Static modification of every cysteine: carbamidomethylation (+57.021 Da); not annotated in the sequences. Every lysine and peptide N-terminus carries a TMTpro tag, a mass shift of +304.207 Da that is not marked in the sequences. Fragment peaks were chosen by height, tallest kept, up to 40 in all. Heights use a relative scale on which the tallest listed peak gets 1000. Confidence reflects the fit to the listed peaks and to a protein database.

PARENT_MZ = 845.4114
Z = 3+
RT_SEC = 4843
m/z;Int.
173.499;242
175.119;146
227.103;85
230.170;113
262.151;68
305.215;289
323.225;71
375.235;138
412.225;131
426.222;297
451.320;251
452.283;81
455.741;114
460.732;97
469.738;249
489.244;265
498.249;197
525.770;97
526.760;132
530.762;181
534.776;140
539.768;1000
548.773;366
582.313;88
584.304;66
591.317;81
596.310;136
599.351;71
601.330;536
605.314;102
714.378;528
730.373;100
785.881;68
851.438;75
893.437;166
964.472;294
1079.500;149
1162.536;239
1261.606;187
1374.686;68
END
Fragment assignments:
175.12 → y1 +R
262.15 → y2 +S
375.24 → y3 +I
601.33 → y5 +PE
730.37 → y6 +E
893.44 → y7 +Y
964.47 → y8 +A
1079.50 → y9 +D
452.28 → b1 +F
599.35 → b2 +F
714.38 → b3 +D
851.44 → b4 +H
426.22 → b4(2+)
469.74 → b5(2+) +S
498.25 → b6(2+) +G
548.77 → b7(2+) +T
605.31 → b8(2+) +L
785.88 → b11(2+) +VM[Oxidation]D
584.30 → y5-NH3
1162.54 → y10-CH4SO
1261.61 → y11-CH4SO
1374.69 → y12-CH4SO
460.73 → b5-H2O(2+)
489.24 → b6-H2O(2+)
539.77 → b7-H2O(2+)
596.31 → b8-H2O(2+)
227.10 → int EP
305.22 → cleaved tag
Top hit: FFDHSGTLVM[Oxidation]DAYEPEISR - very high, 99%
PTMs: oxidation on M10; Theoretical neutral mass: 2533.2120 Da; Precursor error: +0.2 ppm; Protein match: Signal peptidase complex subunit 2 (Spcs2, D3ZD11); Organism: Rattus norvegicus; Neutral mass: 2533.212 Da

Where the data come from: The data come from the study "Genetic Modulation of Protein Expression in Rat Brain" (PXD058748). The sample was taken from Rattus norvegicus. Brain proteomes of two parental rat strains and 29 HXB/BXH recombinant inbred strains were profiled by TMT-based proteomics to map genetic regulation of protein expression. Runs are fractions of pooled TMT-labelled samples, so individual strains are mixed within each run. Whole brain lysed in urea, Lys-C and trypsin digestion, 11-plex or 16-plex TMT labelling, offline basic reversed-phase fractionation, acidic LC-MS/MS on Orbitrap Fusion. Sample details: material: whole brain. Protein digestion was performed with trypsin. Setup: Orbitrap Fusion, HCD.